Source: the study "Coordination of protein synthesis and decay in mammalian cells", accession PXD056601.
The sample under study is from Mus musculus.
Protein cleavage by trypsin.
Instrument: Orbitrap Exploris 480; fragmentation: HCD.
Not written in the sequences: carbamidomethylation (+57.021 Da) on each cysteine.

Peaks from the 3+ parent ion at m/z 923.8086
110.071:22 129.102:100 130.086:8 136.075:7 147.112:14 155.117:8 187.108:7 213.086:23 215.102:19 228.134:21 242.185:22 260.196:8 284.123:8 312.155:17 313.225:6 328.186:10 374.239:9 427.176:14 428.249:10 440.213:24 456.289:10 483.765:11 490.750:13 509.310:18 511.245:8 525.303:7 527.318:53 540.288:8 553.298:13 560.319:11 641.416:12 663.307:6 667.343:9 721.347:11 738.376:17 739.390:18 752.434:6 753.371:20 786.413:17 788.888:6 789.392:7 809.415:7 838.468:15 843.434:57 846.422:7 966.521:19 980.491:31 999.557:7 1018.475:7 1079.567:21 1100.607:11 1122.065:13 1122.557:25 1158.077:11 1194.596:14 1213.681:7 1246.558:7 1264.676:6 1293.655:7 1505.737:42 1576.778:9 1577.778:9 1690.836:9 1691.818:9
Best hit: VDIKAPDVQLNAPDVDVHGPEWNLK, almost certain, 99%
Modified residues: none; Precursor error: -3.4 ppm; Intensity explained: 82%; Cleavages seen: 18 of 24; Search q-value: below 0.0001
Interpreted peaks: 110.07 -> H immonium, 129.10 -> y1-H2O, 130.09 -> y1-NH3, 147.11 -> y1, 187.11 -> a2, 213.09 -> internal-PD, 215.10 -> b2, 228.13 -> internal-VQ, 242.19 -> y2-H2O, 260.20 -> y2, 284.12 -> internal-APD, 312.16 -> internal-PDV, 313.23 -> internal-IKA, 328.19 -> b3, 374.24 -> y3, 428.25 -> internal-DIKA, 440.21 -> internal-PDVQ, 483.77 -> b9²⁺, 490.75 -> y8²⁺, 509.31 -> b5-H2O, 527.32 -> b5, 540.29 -> y9²⁺, 553.30 -> internal-PDVQL, 560.32 -> y4, 663.31 -> internal-PDVDVH, 667.34 -> internal-PDVQLN, 739.39 -> b7, 753.37 -> y13²⁺, 786.41 -> y6, 788.89 -> y14²⁺, 789.39 -> y14²⁺ M+1, 838.47 -> b8, 843.43 -> y7, 966.52 -> b9, 980.49 -> y8, 1079.57 -> y9, 1122.07 -> y20²⁺, 1122.56 -> y20²⁺ M+1, 1194.60 -> y10, 1264.68 -> b12, 1293.66 -> y11, 1505.74 -> y13, 1576.78 -> y14, 1577.78 -> y14 M+1